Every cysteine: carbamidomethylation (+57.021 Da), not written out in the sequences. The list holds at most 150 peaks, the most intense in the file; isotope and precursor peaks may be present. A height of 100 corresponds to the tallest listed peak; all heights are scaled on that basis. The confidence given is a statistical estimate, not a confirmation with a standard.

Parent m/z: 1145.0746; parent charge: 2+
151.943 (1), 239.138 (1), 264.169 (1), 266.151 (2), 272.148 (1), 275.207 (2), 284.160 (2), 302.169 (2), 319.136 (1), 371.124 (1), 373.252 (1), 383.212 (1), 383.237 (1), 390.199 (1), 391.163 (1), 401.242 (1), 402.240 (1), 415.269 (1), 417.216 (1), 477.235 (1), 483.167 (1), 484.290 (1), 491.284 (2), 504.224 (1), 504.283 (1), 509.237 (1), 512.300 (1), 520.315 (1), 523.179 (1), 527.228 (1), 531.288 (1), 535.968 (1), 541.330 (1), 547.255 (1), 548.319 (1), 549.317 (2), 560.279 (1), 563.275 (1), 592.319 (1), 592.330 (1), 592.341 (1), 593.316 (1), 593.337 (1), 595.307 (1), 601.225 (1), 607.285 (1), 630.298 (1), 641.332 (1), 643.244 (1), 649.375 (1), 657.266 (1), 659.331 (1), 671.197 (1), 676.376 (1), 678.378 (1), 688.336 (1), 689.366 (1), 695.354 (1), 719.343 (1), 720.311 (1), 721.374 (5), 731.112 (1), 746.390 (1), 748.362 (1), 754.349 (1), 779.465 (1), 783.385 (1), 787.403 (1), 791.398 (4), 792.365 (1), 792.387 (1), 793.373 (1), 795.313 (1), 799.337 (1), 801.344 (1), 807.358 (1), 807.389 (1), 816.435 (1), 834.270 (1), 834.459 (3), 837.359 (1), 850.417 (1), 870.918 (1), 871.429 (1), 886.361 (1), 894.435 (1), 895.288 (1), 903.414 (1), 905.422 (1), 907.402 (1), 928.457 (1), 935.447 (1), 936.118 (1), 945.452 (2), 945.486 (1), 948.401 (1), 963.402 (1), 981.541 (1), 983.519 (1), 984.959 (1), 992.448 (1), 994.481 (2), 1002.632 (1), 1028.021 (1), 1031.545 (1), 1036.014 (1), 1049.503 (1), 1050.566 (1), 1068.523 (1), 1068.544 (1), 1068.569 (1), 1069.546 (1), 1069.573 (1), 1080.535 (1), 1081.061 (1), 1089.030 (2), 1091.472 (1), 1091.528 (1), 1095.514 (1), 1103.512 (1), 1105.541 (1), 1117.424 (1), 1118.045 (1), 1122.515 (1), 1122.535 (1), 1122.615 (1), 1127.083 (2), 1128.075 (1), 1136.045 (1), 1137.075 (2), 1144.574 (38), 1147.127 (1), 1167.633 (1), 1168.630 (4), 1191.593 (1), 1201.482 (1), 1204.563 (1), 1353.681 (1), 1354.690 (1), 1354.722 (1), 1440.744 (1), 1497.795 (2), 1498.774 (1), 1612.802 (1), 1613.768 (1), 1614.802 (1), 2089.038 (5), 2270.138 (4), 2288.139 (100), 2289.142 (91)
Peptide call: none found
Neutral mass: 2288.135 Da

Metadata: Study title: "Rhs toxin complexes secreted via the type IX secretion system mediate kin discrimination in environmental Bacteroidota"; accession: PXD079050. This sample is of Chryseobacterium nematophagum origin. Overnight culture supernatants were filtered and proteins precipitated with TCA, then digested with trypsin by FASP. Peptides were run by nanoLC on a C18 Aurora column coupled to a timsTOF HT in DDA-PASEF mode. Experimental condition: material: culture supernatant (secreted proteins); time: overnight culture; extract: TCA precipitation. Proteolysis was carried out with trypsin. The data come from timsTOF HT.